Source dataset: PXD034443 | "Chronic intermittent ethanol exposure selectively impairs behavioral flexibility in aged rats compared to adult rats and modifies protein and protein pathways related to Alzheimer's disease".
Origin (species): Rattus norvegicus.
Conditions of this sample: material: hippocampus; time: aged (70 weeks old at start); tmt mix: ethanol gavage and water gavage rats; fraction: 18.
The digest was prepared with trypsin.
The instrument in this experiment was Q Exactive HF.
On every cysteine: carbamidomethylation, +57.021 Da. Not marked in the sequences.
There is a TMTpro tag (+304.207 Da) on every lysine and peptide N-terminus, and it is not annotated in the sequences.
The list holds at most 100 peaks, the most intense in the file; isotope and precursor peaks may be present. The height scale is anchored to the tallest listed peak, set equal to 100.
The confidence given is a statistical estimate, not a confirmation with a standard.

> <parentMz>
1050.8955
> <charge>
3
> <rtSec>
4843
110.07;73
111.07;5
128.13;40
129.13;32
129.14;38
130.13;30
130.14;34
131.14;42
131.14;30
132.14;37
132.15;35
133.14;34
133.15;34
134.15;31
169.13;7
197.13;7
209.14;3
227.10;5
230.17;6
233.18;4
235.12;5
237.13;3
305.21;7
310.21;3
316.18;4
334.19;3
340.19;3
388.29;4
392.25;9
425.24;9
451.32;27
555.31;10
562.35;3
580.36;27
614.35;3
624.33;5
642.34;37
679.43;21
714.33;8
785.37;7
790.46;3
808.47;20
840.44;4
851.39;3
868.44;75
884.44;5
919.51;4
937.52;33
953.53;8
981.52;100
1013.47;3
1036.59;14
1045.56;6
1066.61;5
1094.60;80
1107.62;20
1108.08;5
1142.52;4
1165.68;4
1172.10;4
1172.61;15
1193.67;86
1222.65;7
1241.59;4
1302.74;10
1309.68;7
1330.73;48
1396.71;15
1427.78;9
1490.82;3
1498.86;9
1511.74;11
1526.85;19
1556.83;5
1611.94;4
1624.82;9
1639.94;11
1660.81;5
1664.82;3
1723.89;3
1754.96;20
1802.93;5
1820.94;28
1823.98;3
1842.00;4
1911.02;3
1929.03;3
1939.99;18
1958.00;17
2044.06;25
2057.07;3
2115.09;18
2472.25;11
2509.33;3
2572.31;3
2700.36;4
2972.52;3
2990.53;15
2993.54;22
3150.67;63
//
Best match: SYSPELIVHPVLDSSDAVEEVEK
How sure: firm, 99%
Alternatives: none
Precursor error: +0.6 ppm; Share of listed intensity explained: 92%; Bonds covered: 21 of 22
Peak assignments: 451.32 [y1] | 580.36 [y2] | 679.43 [y3] | 808.47 [y4] | 937.52 [y5] | 1036.59 [y6] | 1107.62 [y7] | 1222.65 [y8] | 1309.68 [y9] | 1396.71 [y10] | 1511.74 [y11] | 1624.82 [y12] | 1723.89 [y13] | 1820.94 [y14] | 1958.00 [y15] | 2057.07 [y16] | 2509.33 [y20] | 392.25 [b1] | 555.31 [b2] | 642.34 [b3] | 868.44 [b5] | 981.52 [b6] | 1094.60 [b7] | 1193.67 [b8] | 1330.73 [b9] | 1427.78 [b10] | 1526.85 [b11] | 1639.94 [b12] | 1754.96 [b13] | 1842.00 [b14] | 1929.03 [b15] | 2044.06 [b16] | 2115.09 [b17] | 1172.10 [b19^2+] | 2472.25 [b20] | 2700.36 [b22] | 562.35 [y2-18] | 790.46 [y4-18] | 919.51 [y5-18] | 1802.93 [y14-18] | 1939.99 [y15-18] | 624.33 [b3-18] | 1823.98 [b14-18] | 1911.02 [b15-18] | 614.35 [a3] | 840.44 [a5] | 953.53 [a6] | 1066.61 [a7] | 1165.68 [a8] | 1302.74 [a9] | 1498.86 [a11] | 1611.94 [a12] | 3150.67 [parent] | 169.13 [int. PV-28] | 197.13 [int. PV] | 209.14 [int. VH-28] | 227.10 [int. PE] | 235.12 [int. HP] | 237.13 [int. VH] | 310.21 [int. PVL] | 334.19 [int. VHP] | 340.19 [int. PEL] | 425.24 [int. PVLD] | 110.07 [H immonium] | 305.21 [whole tag] | 128.13 [tag reporter] | 129.13 [tag reporter] | 129.14 [tag reporter] | 130.13 [tag reporter] | 130.14 [tag reporter] | 131.14 [tag reporter] | 131.14 [tag reporter] | 132.14 [tag reporter] | 132.15 [tag reporter] | 133.14 [tag reporter] | 133.15 [tag reporter] | 134.15 [tag reporter] | 111.07 [H immonium iso1]